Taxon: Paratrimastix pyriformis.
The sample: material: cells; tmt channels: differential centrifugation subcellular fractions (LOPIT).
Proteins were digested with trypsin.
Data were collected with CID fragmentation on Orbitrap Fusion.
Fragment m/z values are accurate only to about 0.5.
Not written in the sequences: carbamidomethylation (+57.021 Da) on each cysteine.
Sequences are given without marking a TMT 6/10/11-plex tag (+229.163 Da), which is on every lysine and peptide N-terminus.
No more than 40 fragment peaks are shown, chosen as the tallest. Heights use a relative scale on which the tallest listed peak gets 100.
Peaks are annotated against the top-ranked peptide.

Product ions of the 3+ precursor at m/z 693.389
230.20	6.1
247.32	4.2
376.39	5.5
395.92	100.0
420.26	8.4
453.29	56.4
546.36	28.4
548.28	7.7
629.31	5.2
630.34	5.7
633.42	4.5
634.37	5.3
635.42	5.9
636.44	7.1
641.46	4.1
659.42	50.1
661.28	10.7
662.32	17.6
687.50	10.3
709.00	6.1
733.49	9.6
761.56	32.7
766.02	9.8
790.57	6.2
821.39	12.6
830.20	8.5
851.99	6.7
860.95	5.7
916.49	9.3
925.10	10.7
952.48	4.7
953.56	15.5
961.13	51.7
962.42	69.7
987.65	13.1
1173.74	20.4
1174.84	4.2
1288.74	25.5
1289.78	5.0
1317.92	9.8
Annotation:
mz,ion
376.39,y1 +K
790.57,y3 +GK
395.92,y3++
453.29,y4++ +D
546.36,y6++ +AD
1317.92,y8 +PE
659.42,y8++
709.00,y9++ +V
766.02,y10++ +N
830.20,y11++ +Q
420.26,b1 +W[Trp->Kynurenin]
662.32,b3 +QN
761.56,b4 +V
987.65,b6 +PE
1173.74,b8 +AD
1288.74,b9 +D
851.99,b11++ +GK
634.37,a3
733.49,y2 or a4
821.39,y11-H2O++ or y11-NH3++
687.50,parent-H2O+++
1174.84,b8 iso1
1289.78,b9 iso1
Top candidate: W[Trp->Kynurenin]QNVPEADDGKK (fairly confident)
Modifications: oxidation to kynurenine on W1; Chemical formula: C83[13C]12H151N20[15N]3O28; Intensity explained: 66%; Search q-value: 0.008; Measured neutral mass: 2077.145 Da; Order not fixed by the main ion series: P5-E6, A7-D8, G10-K11